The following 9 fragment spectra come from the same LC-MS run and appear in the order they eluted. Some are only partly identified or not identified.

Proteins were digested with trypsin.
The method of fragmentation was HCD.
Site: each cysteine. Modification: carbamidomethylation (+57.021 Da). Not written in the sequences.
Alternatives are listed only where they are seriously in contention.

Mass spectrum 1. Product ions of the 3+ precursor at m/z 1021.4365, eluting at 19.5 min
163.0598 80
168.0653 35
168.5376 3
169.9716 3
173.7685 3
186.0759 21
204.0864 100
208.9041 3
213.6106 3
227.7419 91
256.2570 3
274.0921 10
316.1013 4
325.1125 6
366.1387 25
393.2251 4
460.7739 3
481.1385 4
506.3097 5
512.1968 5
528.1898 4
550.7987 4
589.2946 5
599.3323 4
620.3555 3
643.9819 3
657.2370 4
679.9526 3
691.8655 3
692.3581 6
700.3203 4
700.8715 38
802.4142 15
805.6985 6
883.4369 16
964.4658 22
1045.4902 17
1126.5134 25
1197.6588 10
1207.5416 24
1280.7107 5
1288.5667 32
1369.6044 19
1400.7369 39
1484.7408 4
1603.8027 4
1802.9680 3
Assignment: VGVHINTTQTK carrying about 1865 Da of N-glycan of unsettled composition
Confidence: 90%
Peak identities:
163.0598 80 unknown
168.0653 35 HexNAc-2H2O oxonium
168.5376 3 unknown
169.9716 3 unknown
173.7685 3 unknown
186.0759 21 HexNAc-H2O oxonium
204.0864 100 HexNAc oxonium
208.9041 3 unknown
213.6106 3 unknown
227.7419 91 unknown
256.2570 3 unknown
274.0921 10 unknown
316.1013 4 unknown
325.1125 6 unknown
366.1387 25 HexHexNAc oxonium
393.2251 4 b4
460.7739 3 unknown
481.1385 4 unknown
506.3097 5 b5
512.1968 5 unknown
528.1898 4 Hex2HexNAc oxonium
550.7987 4 unknown
589.2946 5 Y3+++
599.3323 4 Y0++
620.3555 3 b6
643.9819 3 unknown
657.2370 4 unknown
679.9526 3 unknown
691.8655 3 unknown
692.3581 6 y6
700.3203 4 unknown
700.8715 38 Y1++
802.4142 15 Y2++
805.6985 6 unknown
883.4369 16 Y3++
964.4658 22 Y4++
1045.4902 17 Y5++
1126.5134 25 unknown
1197.6588 10 Y0
1207.5416 24 unknown
1280.7107 5 unknown
1288.5667 32 unknown
1369.6044 19 unknown
1400.7369 39 Y1
1484.7408 4 unknown
1603.8027 4 Y2
1802.9680 3 unknown

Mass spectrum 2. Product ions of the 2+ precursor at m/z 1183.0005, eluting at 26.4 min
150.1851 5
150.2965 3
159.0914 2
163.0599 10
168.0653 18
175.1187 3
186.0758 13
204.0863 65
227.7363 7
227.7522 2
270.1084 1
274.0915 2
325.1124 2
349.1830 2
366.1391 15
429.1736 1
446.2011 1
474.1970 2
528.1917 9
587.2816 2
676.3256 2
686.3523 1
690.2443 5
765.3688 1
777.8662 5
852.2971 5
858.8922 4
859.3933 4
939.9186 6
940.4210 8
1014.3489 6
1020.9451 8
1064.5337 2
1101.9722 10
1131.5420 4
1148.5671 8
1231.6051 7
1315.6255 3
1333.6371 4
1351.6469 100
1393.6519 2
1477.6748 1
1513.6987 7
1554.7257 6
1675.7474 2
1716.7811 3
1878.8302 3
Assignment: GTEWLVN(+1216.42)SSR
Confidence: 90%
Modifications: an N-glycan of composition HexNAc2Hex5 on N7
Peak identities:
150.1851 5 unknown
150.2965 3 unknown
159.0914 2 immonium W
163.0599 10 unknown
168.0653 18 HexNAc-2H2O oxonium
175.1187 3 y1
186.0758 13 HexNAc-H2O oxonium
204.0863 65 HexNAc oxonium
227.7363 7 unknown
227.7522 2 unknown
270.1084 1 b3-H2O
274.0915 2 unknown
325.1124 2 unknown
349.1830 2 y3
366.1391 15 HexHexNAc oxonium
429.1736 1 unknown
446.2011 1 y4-NH3
474.1970 2 b4
528.1917 9 Hex2HexNAc oxonium
587.2816 2 b5
676.3256 2 Y1++
686.3523 1 b6
690.2443 5 unknown
765.3688 1 unknown
777.8662 5 Y2++
852.2971 5 unknown
858.8922 4 Y3++
859.3933 4 Y3++ M+1
939.9186 6 Y4++
940.4210 8 Y4++ M+1
1014.3489 6 unknown
1020.9451 8 Y5++
1064.5337 2 unknown
1101.9722 10 unknown
1131.5420 4 unknown
1148.5671 8 Y0
1231.6051 7 unknown
1315.6255 3 unknown
1333.6371 4 unknown
1351.6469 100 Y1
1393.6519 2 unknown
1477.6748 1 unknown
1513.6987 7 unknown
1554.7257 6 Y2
1675.7474 2 unknown
1716.7811 3 Y3
1878.8302 3 Y4

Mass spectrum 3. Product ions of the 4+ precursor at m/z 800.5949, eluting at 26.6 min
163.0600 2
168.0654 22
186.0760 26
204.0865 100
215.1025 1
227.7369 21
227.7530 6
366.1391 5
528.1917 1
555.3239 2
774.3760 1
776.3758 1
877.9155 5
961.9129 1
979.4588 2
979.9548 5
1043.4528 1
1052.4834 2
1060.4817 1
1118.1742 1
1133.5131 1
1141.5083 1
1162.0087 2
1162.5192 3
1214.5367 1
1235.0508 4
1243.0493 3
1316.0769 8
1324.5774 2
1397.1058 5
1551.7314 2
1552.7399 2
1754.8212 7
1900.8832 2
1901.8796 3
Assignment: not identified

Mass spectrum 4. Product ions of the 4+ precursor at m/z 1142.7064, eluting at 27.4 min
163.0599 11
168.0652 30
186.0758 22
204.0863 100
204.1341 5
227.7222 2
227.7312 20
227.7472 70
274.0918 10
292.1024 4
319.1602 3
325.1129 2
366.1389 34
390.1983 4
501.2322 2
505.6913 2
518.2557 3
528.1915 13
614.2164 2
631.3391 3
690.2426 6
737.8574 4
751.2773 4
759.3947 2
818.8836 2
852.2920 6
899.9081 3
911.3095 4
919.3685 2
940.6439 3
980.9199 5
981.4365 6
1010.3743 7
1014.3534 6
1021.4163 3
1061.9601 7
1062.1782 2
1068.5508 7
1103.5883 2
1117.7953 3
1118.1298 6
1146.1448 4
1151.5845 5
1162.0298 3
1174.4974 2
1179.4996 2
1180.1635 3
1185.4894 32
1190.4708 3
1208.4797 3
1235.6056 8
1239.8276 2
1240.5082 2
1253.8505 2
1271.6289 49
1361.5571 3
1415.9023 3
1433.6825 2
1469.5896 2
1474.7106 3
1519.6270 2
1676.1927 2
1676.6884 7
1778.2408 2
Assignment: MGCQHHCVPTPSGPTCYCNNSFQLQADGK, glycosylated (about 1216 Da of glycan, composition uncertain)
Confidence: 90%
Peak identities:
163.0599 11 unknown
168.0652 30 HexNAc-2H2O oxonium
186.0758 22 HexNAc-H2O oxonium
204.0863 100 HexNAc oxonium
204.1341 5 y2
227.7222 2 unknown
227.7312 20 unknown
227.7472 70 unknown
274.0918 10 unknown
292.1024 4 unknown
319.1602 3 y3
325.1129 2 unknown
366.1389 34 HexHexNAc oxonium
390.1983 4 y4
501.2322 2 y5-NH3
505.6913 2 b8++
518.2557 3 y5
528.1915 13 Hex2HexNAc oxonium
614.2164 2 b5
631.3391 3 y6
690.2426 6 unknown
737.8574 4 unknown
751.2773 4 b6
759.3947 2 y7
818.8836 2 unknown
852.2920 6 unknown
899.9081 3 unknown
911.3095 4 b7
919.3685 2 unknown
940.6439 3 unknown
980.9199 5 unknown
981.4365 6 unknown
1010.3743 7 b8
1014.3534 6 unknown
1021.4163 3 unknown
1061.9601 7 unknown
1062.1782 2 unknown
1068.5508 7 unknown
1103.5883 2 unknown
1117.7953 3 Y0+++
1118.1298 6 Y0+++ M+1
1146.1448 4 unknown
1151.5845 5 unknown
1162.0298 3 unknown
1174.4974 2 unknown
1179.4996 2 unknown
1180.1635 3 unknown
1185.4894 32 Y1+++
1190.4708 3 b10-H2O
1208.4797 3 b10
1235.6056 8 unknown
1239.8276 2 unknown
1240.5082 2 unknown
1253.8505 2 unknown
1271.6289 49 unknown
1361.5571 3 unknown
1415.9023 3 unknown
1433.6825 2 unknown
1469.5896 2 unknown
1474.7106 3 unknown
1519.6270 2 unknown
1676.1927 2 Y0++
1676.6884 7 Y0++ M+1
1778.2408 2 unknown

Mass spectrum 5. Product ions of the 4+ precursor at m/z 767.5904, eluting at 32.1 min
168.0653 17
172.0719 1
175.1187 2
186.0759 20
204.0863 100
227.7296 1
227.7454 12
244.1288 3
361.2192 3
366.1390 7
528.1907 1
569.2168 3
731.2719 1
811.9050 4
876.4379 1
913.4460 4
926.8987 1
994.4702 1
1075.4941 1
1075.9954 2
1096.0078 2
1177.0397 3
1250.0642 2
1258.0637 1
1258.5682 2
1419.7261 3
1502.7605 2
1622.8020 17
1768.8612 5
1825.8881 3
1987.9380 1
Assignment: not identified

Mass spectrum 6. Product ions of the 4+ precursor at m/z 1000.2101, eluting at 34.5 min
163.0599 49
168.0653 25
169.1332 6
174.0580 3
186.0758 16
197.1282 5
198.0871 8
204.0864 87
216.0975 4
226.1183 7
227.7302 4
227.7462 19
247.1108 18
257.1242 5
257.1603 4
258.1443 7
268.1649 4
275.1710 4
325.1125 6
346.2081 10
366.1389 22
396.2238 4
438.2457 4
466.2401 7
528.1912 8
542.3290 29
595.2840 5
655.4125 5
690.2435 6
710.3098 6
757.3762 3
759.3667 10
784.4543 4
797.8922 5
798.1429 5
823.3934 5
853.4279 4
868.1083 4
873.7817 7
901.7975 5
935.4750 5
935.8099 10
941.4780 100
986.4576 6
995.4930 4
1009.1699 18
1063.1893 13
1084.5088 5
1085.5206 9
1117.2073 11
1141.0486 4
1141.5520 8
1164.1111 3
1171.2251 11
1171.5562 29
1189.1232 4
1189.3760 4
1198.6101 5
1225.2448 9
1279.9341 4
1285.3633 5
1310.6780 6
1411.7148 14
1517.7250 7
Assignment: GSALHEDIYVLHDN(+1378.48)GTLEIPVAQK
Confidence: 90%
Modifications: an N-glycan of composition HexNAc2Hex6 on N14
Peak identities:
163.0599 49 unknown
168.0653 25 HexNAc-2H2O oxonium
169.1332 6 int PV-CO
174.0580 3 unknown
186.0758 16 HexNAc-H2O oxonium
197.1282 5 int PV
198.0871 8 b3-H2O
204.0864 87 HexNAc oxonium
216.0975 4 b3
226.1183 7 unknown
227.7302 4 unknown
227.7462 19 unknown
247.1108 18 unknown
257.1242 5 unknown
257.1603 4 y2-H2O
258.1443 7 y2-NH3
268.1649 4 int PVA
275.1710 4 y2
325.1125 6 unknown
346.2081 10 y3
366.1389 22 HexHexNAc oxonium
396.2238 4 int PVAQ
438.2457 4 a5
466.2401 7 b5
528.1912 8 Hex2HexNAc oxonium
542.3290 29 y5
595.2840 5 b6
655.4125 5 y6
690.2435 6 unknown
710.3098 6 b7
757.3762 3 unknown
759.3667 10 unknown
784.4543 4 y7
797.8922 5 unknown
798.1429 5 unknown
823.3934 5 b8
853.4279 4 unknown
868.1083 4 unknown
873.7817 7 Y0+++
901.7975 5 unknown
935.4750 5 unknown
935.8099 10 unknown
941.4780 100 Y1+++
986.4576 6 b9
995.4930 4 unknown
1009.1699 18 Y2+++
1063.1893 13 Y3+++
1084.5088 5 unknown
1085.5206 9 b10
1117.2073 11 Y4+++
1141.0486 4 unknown
1141.5520 8 unknown
1164.1111 3 unknown
1171.2251 11 Y5+++
1171.5562 29 Y5+++ M+1
1189.1232 4 unknown
1189.3760 4 unknown
1198.6101 5 b11
1225.2448 9 unknown
1279.9341 4 unknown
1285.3633 5 unknown
1310.6780 6 unknown
1411.7148 14 Y1++
1517.7250 7 unknown

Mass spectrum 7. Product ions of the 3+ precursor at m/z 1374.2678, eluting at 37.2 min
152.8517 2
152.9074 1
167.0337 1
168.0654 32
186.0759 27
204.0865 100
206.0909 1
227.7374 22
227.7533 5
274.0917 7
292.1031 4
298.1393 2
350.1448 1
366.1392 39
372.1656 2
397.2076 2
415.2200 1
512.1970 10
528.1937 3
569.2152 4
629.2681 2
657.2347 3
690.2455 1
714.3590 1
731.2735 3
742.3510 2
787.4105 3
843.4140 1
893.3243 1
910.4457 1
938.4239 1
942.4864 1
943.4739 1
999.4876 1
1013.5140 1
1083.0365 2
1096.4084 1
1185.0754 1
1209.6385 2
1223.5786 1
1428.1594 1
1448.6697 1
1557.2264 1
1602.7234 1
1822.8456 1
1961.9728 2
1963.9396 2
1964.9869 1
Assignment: DVTVIEGEVATISCQVNK, glycosylated (about 2159 Da of glycan, composition uncertain)
Confidence: 90%
Peak identities:
152.8517 2 unknown
152.9074 1 unknown
167.0337 1 unknown
168.0654 32 HexNAc-2H2O oxonium
186.0759 27 HexNAc-H2O oxonium
204.0865 100 HexNAc oxonium
206.0909 1 unknown
227.7374 22 unknown
227.7533 5 unknown
274.0917 7 unknown
292.1031 4 unknown
298.1393 2 b3-H2O
350.1448 1 unknown
366.1392 39 HexHexNAc oxonium
372.1656 2 unknown
397.2076 2 b4-H2O
415.2200 1 b4
512.1970 10 HexHexNAcFuc oxonium
528.1937 3 Hex2HexNAc oxonium
569.2152 4 unknown
629.2681 2 unknown
657.2347 3 unknown
690.2455 1 unknown
714.3590 1 b7
731.2735 3 unknown
742.3510 2 unknown
787.4105 3 unknown
843.4140 1 b8
893.3243 1 unknown
910.4457 1 unknown
938.4239 1 unknown
942.4864 1 b9
943.4739 1 unknown
999.4876 1 unknown
1013.5140 1 b10
1083.0365 2 Y1++
1096.4084 1 unknown
1185.0754 1 unknown
1209.6385 2 b12-H2O
1223.5786 1 unknown
1428.1594 1 unknown
1448.6697 1 unknown
1557.2264 1 unknown
1602.7234 1 unknown
1822.8456 1 unknown
1961.9728 2 Y0
1963.9396 2 unknown
1964.9869 1 unknown

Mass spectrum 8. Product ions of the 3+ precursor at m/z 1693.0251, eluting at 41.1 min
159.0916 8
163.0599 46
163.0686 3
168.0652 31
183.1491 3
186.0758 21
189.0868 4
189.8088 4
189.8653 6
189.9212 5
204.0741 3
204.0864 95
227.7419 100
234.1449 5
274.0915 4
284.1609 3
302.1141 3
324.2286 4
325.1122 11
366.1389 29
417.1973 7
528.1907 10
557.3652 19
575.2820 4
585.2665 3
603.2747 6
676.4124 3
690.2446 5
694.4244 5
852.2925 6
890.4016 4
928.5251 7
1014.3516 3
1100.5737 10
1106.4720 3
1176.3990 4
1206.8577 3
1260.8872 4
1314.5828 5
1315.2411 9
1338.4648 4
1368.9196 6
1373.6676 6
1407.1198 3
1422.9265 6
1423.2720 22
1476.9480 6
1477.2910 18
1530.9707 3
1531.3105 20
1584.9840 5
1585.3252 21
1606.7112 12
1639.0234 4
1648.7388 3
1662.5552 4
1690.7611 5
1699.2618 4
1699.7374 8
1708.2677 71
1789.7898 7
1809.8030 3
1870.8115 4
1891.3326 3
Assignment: none found

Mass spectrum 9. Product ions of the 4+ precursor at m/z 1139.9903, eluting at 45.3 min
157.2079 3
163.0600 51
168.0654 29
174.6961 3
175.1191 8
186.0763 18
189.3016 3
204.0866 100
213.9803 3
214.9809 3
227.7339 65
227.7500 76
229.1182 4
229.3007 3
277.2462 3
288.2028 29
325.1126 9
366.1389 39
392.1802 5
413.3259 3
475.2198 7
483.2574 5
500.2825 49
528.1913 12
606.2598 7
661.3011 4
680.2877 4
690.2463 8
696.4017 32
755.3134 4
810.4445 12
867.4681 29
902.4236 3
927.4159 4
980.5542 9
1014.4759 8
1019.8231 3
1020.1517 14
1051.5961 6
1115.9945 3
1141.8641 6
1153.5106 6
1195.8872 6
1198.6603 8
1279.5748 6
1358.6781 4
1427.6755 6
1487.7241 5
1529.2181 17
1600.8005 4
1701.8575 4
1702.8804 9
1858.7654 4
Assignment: DIYTMMGQN(+1702.58)VTLECFALGNPVPDIR
Confidence: 90%
Modifications: an N-glycan of composition HexNAc2Hex8 on N9
Peak identities:
157.2079 3 unknown
163.0600 51 unknown
168.0654 29 HexNAc-2H2O oxonium
174.6961 3 unknown
175.1191 8 y1
186.0763 18 HexNAc-H2O oxonium
189.3016 3 unknown
204.0866 100 HexNAc oxonium
213.9803 3 unknown
214.9809 3 unknown
227.7339 65 unknown
227.7500 76 unknown
229.1182 4 b2
229.3007 3 unknown
277.2462 3 unknown
288.2028 29 y2
325.1126 9 unknown
366.1389 39 HexHexNAc oxonium
392.1802 5 b3
413.3259 3 unknown
475.2198 7 b4-H2O
483.2574 5 y4-NH3
500.2825 49 y4
528.1913 12 Hex2HexNAc oxonium
606.2598 7 b5-H2O
661.3011 4 unknown
680.2877 4 unknown
690.2463 8 unknown
696.4017 32 y6
755.3134 4 b6
810.4445 12 y7
867.4681 29 y8
902.4236 3 unknown
927.4159 4 unknown
980.5542 9 y9
1014.4759 8 unknown
1019.8231 3 Y1+++
1020.1517 14 unknown
1051.5961 6 y10
1115.9945 3 unknown
1141.8641 6 unknown
1153.5106 6 b10
1195.8872 6 unknown
1198.6603 8 y11
1279.5748 6 unknown
1358.6781 4 y12
1427.6755 6 Y0++
1487.7241 5 y13
1529.2181 17 Y1++
1600.8005 4 y14
1701.8575 4 y15
1702.8804 9 unknown
1858.7654 4 unknown